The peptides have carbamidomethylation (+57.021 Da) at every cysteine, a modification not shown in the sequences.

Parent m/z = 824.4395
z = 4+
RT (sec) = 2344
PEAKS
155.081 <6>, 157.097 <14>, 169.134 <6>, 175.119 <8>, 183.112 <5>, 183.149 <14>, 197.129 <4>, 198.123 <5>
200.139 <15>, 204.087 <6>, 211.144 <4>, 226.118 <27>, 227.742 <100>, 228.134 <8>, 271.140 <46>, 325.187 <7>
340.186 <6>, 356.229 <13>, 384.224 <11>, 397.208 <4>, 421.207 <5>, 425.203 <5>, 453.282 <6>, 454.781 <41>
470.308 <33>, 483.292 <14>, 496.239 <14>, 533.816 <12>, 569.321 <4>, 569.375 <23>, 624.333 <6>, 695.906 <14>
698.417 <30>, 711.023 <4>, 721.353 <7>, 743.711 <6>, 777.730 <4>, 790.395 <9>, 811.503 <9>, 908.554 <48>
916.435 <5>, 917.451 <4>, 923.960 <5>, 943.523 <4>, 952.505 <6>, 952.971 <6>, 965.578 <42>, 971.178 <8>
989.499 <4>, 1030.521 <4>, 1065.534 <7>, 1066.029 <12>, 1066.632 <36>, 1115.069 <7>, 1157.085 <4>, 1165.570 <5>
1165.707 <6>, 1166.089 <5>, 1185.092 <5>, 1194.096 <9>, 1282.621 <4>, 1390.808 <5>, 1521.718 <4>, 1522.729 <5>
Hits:
1) GVNIGGAGSYIYEKPPTEAPQVTGPIEVPVVR - 0.99
PTMs: none
Molecular formula: C149H236N38O46
Error: -0.2 ppm
Share of listed intensity explained: 75%
Backbone bonds with an ion: 16 of 31
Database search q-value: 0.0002
Fragment annotation: 908.554 y8; 271.140 b3; 965.578 y9; 454.781 y8^2; 1066.632 y10; 470.308 y4; 698.417 y6; 226.118 internal-PQ; 569.375 y5; 200.139 internal-NI-28; 157.097 b2; 483.292 y9^2; 496.239 internal-PPTEA; 695.906 y13^2; 183.149 internal-PI-28; 356.229 y3-17; 533.816 y10^2; 1066.029 b21^2 isotope; 384.224 b4; 811.503 y7; 1194.096 b24^2; 971.178 y28^3; 175.119 y1; 228.134 internal-NI; 325.187 internal-PQV; 1065.534 b21^2; 1115.069 b22^2; 155.081 internal-GP; 453.282 y4-17; 952.971 b19^2; 169.134 internal-VP-28; 340.186 internal-PIE; 425.203 internal-PPTE; 421.207 internal-YEK; 1390.808 y13; 198.123 internal-PQ-28; 1185.092 b24-18^2; 917.451 b18^2; 943.523 y18^2; 397.208 internal-GPIE; 989.499 b11; 197.129 internal-VP; 211.144 internal-PI

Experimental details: The proteins had been digested by trypsin. The method of fragmentation was HCD.